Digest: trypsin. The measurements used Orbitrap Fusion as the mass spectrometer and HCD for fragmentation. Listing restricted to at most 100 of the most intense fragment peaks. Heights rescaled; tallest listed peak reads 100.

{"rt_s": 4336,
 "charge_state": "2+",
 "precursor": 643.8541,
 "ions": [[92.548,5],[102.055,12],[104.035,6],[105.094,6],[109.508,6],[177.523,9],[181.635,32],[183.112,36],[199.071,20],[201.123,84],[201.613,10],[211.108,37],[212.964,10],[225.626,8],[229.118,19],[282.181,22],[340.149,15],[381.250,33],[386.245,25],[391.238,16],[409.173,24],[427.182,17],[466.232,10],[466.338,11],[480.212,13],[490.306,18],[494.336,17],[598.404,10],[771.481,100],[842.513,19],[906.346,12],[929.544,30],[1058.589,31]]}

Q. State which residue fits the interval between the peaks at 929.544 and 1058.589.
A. Peak-to-peak difference 129.045; matches glutamate (E), residue mass 129.043.

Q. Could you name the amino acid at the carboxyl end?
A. Lysine (K)

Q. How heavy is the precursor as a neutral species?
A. Result 1285.694 Da; calc: (m/z − 1.00728) × 2.

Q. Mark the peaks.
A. a1 102.055, a2 201.123, b2-H2O 211.108, b2 229.118, internal-PAI 282.181, b3-H2O 340.149, internal-PAIV 381.250, y7²⁺ 386.245, y3 391.238, b4-H2O 427.182, y4 490.306, internal-PAIVI 494.336, y7 771.481, y8 842.513, y9 929.544, y10 1058.589

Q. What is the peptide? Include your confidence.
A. EVESAPAIVIMK
Confidence in the match: 99%

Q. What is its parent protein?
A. DNAJ heat shock N-terminal domain-containing protein (At1g18700, A0A1P8AM23), residues 372 to 383; the same sequence is also encoded elsewhere (other genes: 4).